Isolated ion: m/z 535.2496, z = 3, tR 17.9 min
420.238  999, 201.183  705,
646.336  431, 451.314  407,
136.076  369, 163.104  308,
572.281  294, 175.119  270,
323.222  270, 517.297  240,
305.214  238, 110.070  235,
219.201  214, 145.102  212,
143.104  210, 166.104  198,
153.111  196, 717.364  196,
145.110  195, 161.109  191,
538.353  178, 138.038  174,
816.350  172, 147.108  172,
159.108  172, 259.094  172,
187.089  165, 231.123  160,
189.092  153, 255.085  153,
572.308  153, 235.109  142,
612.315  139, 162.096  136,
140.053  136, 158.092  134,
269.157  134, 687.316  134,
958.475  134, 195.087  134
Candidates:
#1 [iTRAQ8plex]-DPEAAEDFYSR: 99%
Formula: C63[13C]7H102N17[15N]O25; Monoisotopic mass: 1602.7469 Da; Precursor mass error: -12.4 ppm; Bonds covered: 8 of 10; Measured neutral mass: 1602.727 Da; Residues the ladder does not order: F8-S10
Fragment annotation:
* 175.119 = y(1)
* 572.281 = y(4)
* 687.316 = y(5)
* 816.350 = y(6)
* 420.238 = b(1)
* 517.297 = b(2)
* 646.336 = b(3)
* 717.364 = b(4)
* 158.092 = y(1)-17
* 136.076 = Imm-Y
* 305.214 = intact tag

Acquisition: The specimen is from Arachis hypogaea. Recorded for this sample: run type: fraction series; material: shell; extract: high-pH reversed-phase peptide fraction; itraq channels: mixed treatment conditions. Peptides were produced with trypsin as the protease. Spectra from TripleTOF 5600.